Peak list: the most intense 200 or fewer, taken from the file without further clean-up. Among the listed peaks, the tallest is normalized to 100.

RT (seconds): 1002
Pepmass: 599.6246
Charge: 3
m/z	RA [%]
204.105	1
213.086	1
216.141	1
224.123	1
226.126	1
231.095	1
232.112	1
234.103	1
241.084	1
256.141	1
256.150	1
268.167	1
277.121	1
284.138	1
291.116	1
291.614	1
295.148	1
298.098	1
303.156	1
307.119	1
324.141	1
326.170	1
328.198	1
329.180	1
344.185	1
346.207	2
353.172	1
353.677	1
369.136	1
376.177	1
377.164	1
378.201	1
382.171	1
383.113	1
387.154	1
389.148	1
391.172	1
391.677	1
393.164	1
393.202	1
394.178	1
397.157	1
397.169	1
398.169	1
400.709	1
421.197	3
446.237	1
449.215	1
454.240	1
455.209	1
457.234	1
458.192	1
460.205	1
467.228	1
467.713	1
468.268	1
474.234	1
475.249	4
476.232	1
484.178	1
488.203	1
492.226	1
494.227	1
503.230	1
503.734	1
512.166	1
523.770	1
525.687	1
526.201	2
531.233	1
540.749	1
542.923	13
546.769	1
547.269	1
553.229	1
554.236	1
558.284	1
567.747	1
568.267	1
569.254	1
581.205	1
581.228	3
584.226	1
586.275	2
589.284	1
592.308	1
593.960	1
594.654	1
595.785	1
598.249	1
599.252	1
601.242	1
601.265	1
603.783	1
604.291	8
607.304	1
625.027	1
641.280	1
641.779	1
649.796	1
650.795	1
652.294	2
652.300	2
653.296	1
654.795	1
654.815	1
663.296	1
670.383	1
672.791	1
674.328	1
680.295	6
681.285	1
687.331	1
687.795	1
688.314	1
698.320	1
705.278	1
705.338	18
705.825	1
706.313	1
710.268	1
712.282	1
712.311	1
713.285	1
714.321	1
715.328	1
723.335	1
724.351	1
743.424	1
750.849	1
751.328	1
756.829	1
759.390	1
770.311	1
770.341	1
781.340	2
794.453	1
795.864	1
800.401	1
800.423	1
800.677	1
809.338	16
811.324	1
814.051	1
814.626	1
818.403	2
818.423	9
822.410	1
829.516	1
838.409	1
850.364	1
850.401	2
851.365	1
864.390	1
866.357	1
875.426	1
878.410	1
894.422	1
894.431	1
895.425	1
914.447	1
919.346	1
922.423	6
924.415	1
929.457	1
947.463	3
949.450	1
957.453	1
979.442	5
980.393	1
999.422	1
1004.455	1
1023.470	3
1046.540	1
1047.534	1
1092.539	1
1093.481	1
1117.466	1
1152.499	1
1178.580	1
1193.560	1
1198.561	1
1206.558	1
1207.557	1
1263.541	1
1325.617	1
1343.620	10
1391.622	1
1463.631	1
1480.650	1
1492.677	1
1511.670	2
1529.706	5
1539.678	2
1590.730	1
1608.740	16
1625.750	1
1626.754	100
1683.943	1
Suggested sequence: GLPWHC[Carbamidomethyl]VELTEEQAK (prob. 99%)
Mods: carbamidomethylation on C6
Formula: C79H121N21O25S
Error: -2.4 ppm
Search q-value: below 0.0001
Species: Akkermansia muciniphila
Neutral mass: 1795.852 Da
Peak assignments:
internal TE-H2O 213.086
internal TE 231.095
internal PW-CO 256.141
b3 268.167
internal PW 284.138
internal HC[Carbamidomethyl] 298.098
y3-H2O 328.198
y3-NH3 329.180
y3 346.207
y6^2 353.172
internal C[Carbamidomethyl]VE 389.148
y7-H2O^2 400.709
internal PWH 421.197
b4 454.240
y4-H2O 457.234
y8^2 474.234
y4 475.249
y9^2 523.770
y13^3 542.923
b9^2 546.769
b9^2 iso1 547.269
internal PWHC[Carbamidomethyl] 581.228
y5-H2O 586.275
y10^2 603.783
y5 604.291
internal PWHC[Carbamidomethyl]V 680.295
y6-H2O 687.331
y6-NH3 688.314
y6 705.338
a6 723.335
b6 751.328
internal PWHC[Carbamidomethyl]VE 809.338
y7 818.423
a7 822.410
b7 850.401
y8-H2O 929.457
y8 947.463
b8 979.442
y9 1046.540
y10 1206.558
y10 iso1 1207.557
y11-H2O 1325.617
y11 1343.620
y12 1529.706
y13-H2O 1608.740
y13 1626.754

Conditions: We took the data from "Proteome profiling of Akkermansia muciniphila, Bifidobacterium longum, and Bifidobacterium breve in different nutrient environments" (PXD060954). The origin of the sample is Akkermansia muciniphila ATCC BAA-835. Digestion: trypsin. Tandem mass spectra were obtained on timsTOF Pro.